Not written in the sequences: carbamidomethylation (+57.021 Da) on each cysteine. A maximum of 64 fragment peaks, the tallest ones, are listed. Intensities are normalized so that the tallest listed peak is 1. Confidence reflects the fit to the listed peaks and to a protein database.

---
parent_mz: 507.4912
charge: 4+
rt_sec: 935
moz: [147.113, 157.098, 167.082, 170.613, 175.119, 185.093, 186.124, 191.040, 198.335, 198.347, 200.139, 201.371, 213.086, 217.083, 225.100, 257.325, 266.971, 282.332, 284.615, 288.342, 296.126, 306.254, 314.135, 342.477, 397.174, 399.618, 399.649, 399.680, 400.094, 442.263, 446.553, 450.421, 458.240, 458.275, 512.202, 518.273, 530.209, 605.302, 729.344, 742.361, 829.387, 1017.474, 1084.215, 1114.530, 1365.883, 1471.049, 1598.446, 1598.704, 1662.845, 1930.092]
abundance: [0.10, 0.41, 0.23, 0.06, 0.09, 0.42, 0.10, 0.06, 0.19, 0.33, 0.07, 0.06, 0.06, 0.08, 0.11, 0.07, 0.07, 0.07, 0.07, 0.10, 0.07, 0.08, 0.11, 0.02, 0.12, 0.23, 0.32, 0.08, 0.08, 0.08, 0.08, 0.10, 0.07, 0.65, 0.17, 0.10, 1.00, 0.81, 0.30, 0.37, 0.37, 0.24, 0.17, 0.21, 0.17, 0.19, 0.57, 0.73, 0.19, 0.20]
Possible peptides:
* AKPSETDPSPSTSHSTNQR [99%]
Formula: C81H131N27O34 | Calculated monoisotopic mass: 2025.9352 Da | Precursor error: +0.3 ppm | Bonds covered: 9 of 18 | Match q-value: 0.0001 | From protein: Putative scythe/bat3 (A0A3Q0KKY7) | Species: Schistosoma mansoni | Measured neutral mass: 2025.936 Da | Residues the ladder does not order: A1-K2, P3-D7, P8-S9, S11-T12, T16-Q18
Explained peaks: 175.12 -> y1, 518.27 -> y4, 605.30 -> y5, 742.36 -> y6, 829.39 -> y7, 1017.47 -> y9, 1114.53 -> y10, 200.14 -> b2, 729.34 -> b7, 296.13 -> PSE-18 internal, 314.14 -> PSE internal, 397.17 -> DPSP internal, 530.21 -> PSETD internal

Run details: Biological source: Schistosoma mansoni. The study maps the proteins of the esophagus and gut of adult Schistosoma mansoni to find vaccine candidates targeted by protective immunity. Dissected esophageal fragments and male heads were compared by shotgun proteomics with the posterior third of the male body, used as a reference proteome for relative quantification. Recorded for this sample: material: esophageal fragment; time: adult, 45 days after mouse infection. Protease: trypsin.